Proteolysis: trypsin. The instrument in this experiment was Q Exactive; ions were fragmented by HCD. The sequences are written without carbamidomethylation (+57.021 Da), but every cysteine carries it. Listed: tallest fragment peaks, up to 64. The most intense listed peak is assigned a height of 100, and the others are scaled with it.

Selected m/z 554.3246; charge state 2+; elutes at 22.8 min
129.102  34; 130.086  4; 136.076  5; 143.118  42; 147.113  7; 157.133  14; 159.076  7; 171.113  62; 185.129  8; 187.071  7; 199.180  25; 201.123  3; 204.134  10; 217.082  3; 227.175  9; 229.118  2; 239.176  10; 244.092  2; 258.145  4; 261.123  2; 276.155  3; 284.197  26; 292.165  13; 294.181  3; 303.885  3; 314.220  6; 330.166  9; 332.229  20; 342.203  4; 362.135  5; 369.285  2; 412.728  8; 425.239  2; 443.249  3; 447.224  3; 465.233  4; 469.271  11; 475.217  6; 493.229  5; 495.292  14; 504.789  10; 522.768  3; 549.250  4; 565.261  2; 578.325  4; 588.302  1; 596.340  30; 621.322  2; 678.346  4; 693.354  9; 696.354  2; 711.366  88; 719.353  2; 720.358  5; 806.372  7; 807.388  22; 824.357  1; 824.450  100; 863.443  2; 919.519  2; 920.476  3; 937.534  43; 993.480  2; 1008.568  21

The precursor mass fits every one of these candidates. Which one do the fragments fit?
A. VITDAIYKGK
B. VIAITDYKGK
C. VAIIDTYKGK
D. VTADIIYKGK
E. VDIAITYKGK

Option C.

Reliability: 99%
Annotated peaks: 129.10 is y1-H2O, 130.09 is y1-NH3, 136.08 is imm(Y), 143.12 is a2, 147.11 is y1, 157.13 is internal AI-CO, 171.11 is b2, 185.13 is internal AI, 199.18 is internal II-CO, 201.12 is internal ID-CO, 204.13 is y2, 217.08 is internal DT, 227.18 is internal II, 229.12 is internal ID, 284.20 is b3, 292.17 is internal YK, 314.22 is y3-H2O, 330.17 is internal IDT, 332.23 is y3, 342.20 is internal IID, 412.73 is y7^2+, 443.25 is internal IIDT, 469.27 is y8^2+, 493.23 is internal IDTY, 495.29 is y4, 504.79 is y9^2+, 578.33 is y5-H2O, 596.34 is y5, 693.35 is y6-H2O, 711.37 is y6, 824.45 is y7, 919.52 is y8-H2O, 937.53 is y8, 1008.57 is y9